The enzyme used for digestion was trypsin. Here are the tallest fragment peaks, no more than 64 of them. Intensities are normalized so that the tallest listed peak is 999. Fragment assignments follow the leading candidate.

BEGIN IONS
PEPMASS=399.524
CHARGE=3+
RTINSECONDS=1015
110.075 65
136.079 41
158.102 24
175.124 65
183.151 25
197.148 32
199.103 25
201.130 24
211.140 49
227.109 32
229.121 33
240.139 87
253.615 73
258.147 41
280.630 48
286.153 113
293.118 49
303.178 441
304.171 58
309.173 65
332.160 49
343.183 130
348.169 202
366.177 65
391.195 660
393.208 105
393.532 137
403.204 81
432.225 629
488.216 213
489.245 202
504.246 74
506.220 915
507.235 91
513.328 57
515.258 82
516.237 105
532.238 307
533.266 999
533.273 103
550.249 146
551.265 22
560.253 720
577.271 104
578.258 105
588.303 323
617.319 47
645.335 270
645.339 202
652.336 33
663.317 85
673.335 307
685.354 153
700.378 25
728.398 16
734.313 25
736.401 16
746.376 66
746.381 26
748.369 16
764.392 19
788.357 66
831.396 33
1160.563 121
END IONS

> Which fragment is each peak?
229.121 = b2, 253.615 = y4++, 280.630 = b5-H2O++, 286.153 = y2-H2O, 348.169 = b3-H2O, 366.177 = b3, 391.195 = y3, 488.216 = y4-H2O, 506.220 = y4, 560.253 = b5-H2O, 578.258 = b5, 673.335 = b6-H2O, 788.357 = b7-H2O, 831.396 = y7

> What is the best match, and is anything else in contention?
{"EVHPDIDSER": "98%"}

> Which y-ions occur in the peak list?
y3, y4 and y7.

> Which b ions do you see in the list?
b2, b3 and b5.

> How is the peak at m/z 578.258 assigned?
m/z 578.258 represents b5, namely the first 5 residues (EVHPD), charge 1+.

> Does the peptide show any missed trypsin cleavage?
No missed sites.